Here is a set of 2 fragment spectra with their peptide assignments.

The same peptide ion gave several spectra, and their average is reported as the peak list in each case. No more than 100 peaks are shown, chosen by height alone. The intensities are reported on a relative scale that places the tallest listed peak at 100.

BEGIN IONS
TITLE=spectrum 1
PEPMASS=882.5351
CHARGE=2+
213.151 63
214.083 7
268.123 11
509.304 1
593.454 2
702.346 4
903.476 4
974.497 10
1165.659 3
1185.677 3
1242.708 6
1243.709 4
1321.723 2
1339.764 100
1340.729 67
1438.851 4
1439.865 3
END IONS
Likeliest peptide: VLLVPGLVAVTAELVDR, probability 0.90
Theoretical neutral mass: 1763.0557 Da
Annotated peaks:
ion	m/z
y11	1185.677
y12	1242.708
y12 M+1	1243.709
y13-18	1321.723
y13	1339.764
y14	1438.851
y14 M+1	1439.865

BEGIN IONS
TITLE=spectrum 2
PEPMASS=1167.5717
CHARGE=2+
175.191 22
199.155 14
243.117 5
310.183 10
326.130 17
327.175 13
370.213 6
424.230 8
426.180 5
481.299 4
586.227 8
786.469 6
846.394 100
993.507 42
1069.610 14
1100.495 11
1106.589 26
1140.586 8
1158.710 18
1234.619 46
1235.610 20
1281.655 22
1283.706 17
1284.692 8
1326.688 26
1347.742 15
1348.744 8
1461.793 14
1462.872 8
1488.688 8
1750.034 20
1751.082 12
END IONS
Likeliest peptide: TPAGTDGGSENLGALFPEGFLQR, probability 0.90
Theoretical neutral mass: 2333.1288 Da
Annotated peaks:
ion	m/z
b4	327.175
y8	993.507
b12	1100.495
y9	1106.589
y11	1234.619
y11 M+1	1235.610
y12	1347.742
y12 M+1	1348.744
y13	1461.793
b16	1488.688

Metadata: The biological material was derived from Zea mays. Tandem mass spectra were obtained by HCD.